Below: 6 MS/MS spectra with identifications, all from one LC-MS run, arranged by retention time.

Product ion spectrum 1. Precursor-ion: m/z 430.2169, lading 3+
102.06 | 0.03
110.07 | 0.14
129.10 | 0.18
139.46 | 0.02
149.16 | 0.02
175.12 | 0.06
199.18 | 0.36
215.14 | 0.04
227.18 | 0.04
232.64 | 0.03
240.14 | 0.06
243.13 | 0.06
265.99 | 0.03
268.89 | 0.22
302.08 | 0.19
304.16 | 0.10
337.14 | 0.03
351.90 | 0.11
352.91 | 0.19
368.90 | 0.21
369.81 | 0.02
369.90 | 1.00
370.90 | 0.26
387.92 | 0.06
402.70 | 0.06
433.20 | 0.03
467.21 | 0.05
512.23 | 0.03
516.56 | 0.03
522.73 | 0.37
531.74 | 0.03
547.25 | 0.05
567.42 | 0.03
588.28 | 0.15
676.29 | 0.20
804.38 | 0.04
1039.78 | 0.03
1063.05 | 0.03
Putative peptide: IIEEKENEER
Posterior probability: 0.99
Alternative assignments: nothing close
Calculated mass: 1287.6307 Da
Mass error: -1.4 ppm
Bonds covered: 9 of 9
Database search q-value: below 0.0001
Observed mass: 1287.629 Da
Ion assignments:
- imm(E), 102.06
- y1, 175.12
- a2, 199.18
- b2, 227.18
- y2, 304.16
- y6(2+), 402.70
- y3, 433.20
- y7(2+), 467.21
- y8-H2O(2+), 522.73
- y8(2+), 531.74
- y4, 547.25
- y9(2+), 588.28
- y5, 676.29
- y6, 804.38

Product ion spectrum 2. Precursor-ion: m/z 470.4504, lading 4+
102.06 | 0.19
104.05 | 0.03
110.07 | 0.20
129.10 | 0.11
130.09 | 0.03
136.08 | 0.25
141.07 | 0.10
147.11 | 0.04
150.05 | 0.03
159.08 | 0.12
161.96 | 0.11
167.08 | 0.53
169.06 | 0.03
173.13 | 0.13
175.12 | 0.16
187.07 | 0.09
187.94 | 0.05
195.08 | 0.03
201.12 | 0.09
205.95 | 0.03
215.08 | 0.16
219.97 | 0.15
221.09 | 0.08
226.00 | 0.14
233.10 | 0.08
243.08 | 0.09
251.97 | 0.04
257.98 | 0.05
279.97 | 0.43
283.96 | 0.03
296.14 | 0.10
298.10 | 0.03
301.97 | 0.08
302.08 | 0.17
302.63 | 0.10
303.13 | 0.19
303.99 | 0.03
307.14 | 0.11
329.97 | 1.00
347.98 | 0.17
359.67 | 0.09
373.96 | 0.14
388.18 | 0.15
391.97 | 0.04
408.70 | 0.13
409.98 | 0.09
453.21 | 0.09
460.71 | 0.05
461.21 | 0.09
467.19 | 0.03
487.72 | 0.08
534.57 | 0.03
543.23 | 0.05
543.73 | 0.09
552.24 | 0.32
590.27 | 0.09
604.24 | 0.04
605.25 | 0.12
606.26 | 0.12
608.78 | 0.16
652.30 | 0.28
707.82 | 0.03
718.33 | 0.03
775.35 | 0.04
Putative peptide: EMEGESLEENRHMC(+57.02)K
Posterior probability: 0.90
Alternative assignments: nothing close
Calculated mass: 1877.7706 Da
Mass error: +1.0 ppm
Bonds covered: 6 of 14
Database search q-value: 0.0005
Observed mass: 1877.772 Da
Ion assignments:
- a1, 102.06
- imm(M), 104.05
- imm(H), 110.07
- y1-H2O, 129.10
- y1-NH3, 130.09
- y1, 147.11
- a2, 233.10
- b2-H2O, 243.08
- y2, 307.14
- y7(2+), 487.72
- y8-H2O(2+), 543.23
- y8(2+), 552.24
- y9(2+), 608.78
- y10(2+), 652.30
- y11-H2O(2+), 707.82

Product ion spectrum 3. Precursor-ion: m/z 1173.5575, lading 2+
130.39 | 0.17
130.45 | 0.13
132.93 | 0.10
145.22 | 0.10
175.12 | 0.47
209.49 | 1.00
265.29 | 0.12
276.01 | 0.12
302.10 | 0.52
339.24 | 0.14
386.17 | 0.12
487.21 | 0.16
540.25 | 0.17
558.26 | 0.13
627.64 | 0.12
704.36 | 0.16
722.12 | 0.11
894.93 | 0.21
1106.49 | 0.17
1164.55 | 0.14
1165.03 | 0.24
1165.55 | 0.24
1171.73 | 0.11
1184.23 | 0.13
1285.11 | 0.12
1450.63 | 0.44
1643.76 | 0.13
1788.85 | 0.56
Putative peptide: NAAETAPIKSEQASEDLETADR
Posterior probability: 0.90
Alternative assignments: nothing close
Calculated mass: 2345.0983 Da
Mass error: +0.9 ppm
Bonds covered: 7 of 21
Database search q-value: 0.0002
Observed mass: 2345.100 Da
Ion assignments:
- y1, 175.12
- int(PIK), 339.24
- b4, 386.17
- b5, 487.21
- b6-H2O, 540.25
- b6, 558.26
- y6, 704.36
- y16(2+), 894.93
- y10, 1106.49
- prec-H2O(2+), 1164.55
- prec-NH3(2+), 1165.03
- y13, 1450.63
- y16, 1788.85

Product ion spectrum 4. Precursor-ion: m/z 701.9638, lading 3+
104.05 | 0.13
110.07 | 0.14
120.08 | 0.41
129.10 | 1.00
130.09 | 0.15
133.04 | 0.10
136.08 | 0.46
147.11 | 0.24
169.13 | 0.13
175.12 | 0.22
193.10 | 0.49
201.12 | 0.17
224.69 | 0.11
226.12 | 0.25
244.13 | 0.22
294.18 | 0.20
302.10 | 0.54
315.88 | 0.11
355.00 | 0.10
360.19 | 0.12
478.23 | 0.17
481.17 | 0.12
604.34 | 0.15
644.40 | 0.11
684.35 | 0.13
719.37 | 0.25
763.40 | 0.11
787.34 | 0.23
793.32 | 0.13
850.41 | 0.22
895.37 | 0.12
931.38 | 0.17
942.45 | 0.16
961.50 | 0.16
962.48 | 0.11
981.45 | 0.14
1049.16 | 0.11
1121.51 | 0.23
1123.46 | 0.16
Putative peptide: DKAGFADC(+57.02)EEMMDVSKDR
Posterior probability: 0.90
Alternative assignments: nothing close
Calculated mass: 2102.8707 Da
Mass error: -0.5 ppm
Bonds covered: 8 of 17
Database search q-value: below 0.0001
Observed mass: 2102.870 Da
Ion assignments:
- imm(M), 104.05
- imm(F), 120.08
- imm(C(cam)), 133.04
- y1, 175.12
- b2-H2O, 226.12
- b2, 244.13
- y6(2+), 360.19
- y5, 604.34
- y6, 719.37
- y13(2+), 793.32
- y7, 850.41
- y15(2+), 895.37
- y8, 981.45

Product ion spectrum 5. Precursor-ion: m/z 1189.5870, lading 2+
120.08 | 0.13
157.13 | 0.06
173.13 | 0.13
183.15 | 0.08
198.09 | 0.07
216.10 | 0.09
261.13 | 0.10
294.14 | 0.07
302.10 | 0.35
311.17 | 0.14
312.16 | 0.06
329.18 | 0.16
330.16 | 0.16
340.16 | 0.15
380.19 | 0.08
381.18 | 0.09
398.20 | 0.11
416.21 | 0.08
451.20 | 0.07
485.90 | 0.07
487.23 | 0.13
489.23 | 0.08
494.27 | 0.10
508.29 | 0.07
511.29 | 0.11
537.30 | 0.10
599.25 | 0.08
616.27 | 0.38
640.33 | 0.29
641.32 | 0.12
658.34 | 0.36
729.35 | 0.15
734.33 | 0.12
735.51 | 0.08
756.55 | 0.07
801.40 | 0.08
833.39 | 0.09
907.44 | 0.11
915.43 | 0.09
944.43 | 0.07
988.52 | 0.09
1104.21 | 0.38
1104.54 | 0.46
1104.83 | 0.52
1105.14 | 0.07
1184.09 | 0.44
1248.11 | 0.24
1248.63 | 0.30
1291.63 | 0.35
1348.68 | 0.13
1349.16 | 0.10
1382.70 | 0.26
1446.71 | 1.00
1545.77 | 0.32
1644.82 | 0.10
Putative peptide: IM(+15.99)LDNMVVPLENGDVDVTM(+15.99)LK
Posterior probability: 0.85
Alternative assignments: IMLDNM(+15.99)VVPLENGDVDVTM(+15.99)LK (0.05)
Calculated mass: 2377.1579 Da
Mass error: +0.6 ppm
Bonds covered: 6 of 20
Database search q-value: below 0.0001
Observed mass: 2377.159 Da
Ion assignments for the first candidate:
- b2, 261.13
- b4, 489.23
- y4, 508.29
- b6, 734.33
- b7, 833.39
- b8-NH3, 915.43
- y13, 1446.71
- y14, 1545.77
- y15, 1644.82

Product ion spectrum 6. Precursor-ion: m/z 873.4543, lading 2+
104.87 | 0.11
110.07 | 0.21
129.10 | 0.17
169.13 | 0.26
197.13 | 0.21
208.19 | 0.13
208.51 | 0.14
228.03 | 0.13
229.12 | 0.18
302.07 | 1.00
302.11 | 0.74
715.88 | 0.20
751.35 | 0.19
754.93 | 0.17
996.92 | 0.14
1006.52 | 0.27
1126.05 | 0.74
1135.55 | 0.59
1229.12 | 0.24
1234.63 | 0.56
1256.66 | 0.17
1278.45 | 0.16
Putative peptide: IDSPVVEAAINDFIDK
Posterior probability: 0.90
Alternative assignments: nothing close
Calculated mass: 1744.8883 Da
Mass error: +3.3 ppm
Bonds covered: 6 of 15
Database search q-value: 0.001
Observed mass: 1744.894 Da
Ion assignments:
- y1-H2O, 129.10
- b2, 229.12
- y13(2+), 715.88
- y6, 751.35
- y9, 1006.52
- y10, 1135.55
- y11, 1234.63

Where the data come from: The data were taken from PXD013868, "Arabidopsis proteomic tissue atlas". The origin of the sample is Arabidopsis thaliana. Experimental condition: strain: Columbia-0; genotype: wild type. The protease used was trypsin. Fragmentation by HCD; spectra measured on Q Exactive HF.